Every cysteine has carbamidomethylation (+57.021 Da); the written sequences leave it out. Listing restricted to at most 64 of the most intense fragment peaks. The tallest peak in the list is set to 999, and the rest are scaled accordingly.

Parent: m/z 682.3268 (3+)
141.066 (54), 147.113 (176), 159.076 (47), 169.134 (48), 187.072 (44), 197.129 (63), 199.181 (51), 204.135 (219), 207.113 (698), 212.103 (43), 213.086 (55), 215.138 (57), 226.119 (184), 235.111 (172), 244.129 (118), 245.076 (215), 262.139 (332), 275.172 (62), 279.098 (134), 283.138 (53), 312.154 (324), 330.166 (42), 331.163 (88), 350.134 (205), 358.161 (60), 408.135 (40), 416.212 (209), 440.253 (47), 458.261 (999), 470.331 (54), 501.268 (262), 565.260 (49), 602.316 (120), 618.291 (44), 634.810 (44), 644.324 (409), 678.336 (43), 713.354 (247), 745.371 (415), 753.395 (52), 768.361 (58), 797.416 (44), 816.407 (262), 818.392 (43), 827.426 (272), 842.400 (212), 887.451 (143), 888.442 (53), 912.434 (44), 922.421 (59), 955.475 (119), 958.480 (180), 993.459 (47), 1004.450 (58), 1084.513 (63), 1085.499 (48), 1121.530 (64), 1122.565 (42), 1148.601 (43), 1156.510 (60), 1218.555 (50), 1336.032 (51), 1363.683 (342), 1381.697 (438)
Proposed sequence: ADYTPHTAFVDPQTPEGAK
Conf.: good, 90%
Alternatives: nothing close
Modified residues: none
Elemental formula: C91H133N23O31
Calculated monoisotopic mass: 2043.9538 Da
Precursor error: +2.3 ppm
Matched intensity: 17%
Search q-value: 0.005
Precursor neutral mass: 2043.959 Da
Assigned peaks:
141.066 54 ?
147.113 176 y1
159.076 47 a2
169.134 48 ?
187.072 44 b2
197.129 63 ?
199.181 51 ?
204.135 219 ?
207.113 698 ?
212.103 43 ?
213.086 55 ?
215.138 57 ?
226.119 184 ?
235.111 172 ?
244.129 118 ?
245.076 215 ?
262.139 332 ?
275.172 62 y3
279.098 134 ?
283.138 53 ?
312.154 324 ?
330.166 42 ?
331.163 88 ?
350.134 205 b3
358.161 60 ?
408.135 40 ?
416.212 209 ?
440.253 47 ?
458.261 999 ?
470.331 54 ?
501.268 262 y5
565.260 49 ?
602.316 120 y6
618.291 44 ?
634.810 44 ?
644.324 409 ?
678.336 43 ?
713.354 247 y7-NH3
745.371 415 ?
753.395 52 ?
768.361 58 ?
797.416 44 ?
816.407 262 ?
818.392 43 ?
827.426 272 y8
842.400 212 ?
887.451 143 ?
888.442 53 ?
912.434 44 ?
922.421 59 ?
955.475 119 ?
958.480 180 ?
993.459 47 ?
1004.450 58 b9
1084.513 63 ?
1085.499 48 b10-H2O
1121.530 64 ?
1122.565 42 ?
1148.601 43 ?
1156.510 60 ?
1218.555 50 b11
1336.032 51 ?
1363.683 342 ?
1381.697 438 ?

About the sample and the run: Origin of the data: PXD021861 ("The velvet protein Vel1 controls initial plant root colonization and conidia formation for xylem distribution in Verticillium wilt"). Organism of origin: Verticillium dahliae JR2. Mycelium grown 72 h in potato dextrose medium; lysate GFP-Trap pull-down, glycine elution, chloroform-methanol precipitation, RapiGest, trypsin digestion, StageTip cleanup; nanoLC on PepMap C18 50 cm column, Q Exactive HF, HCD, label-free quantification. Experimental condition: strain: JR2; material: mycelium; medium: potato dextrose medium; time: 72 h growth; extract: GFP-Trap affinity pull-down. The peptides come from proteins digested with trypsin. These spectra were measured on Q Exactive HF. Note that fragments of known charge are reported as if singly charged.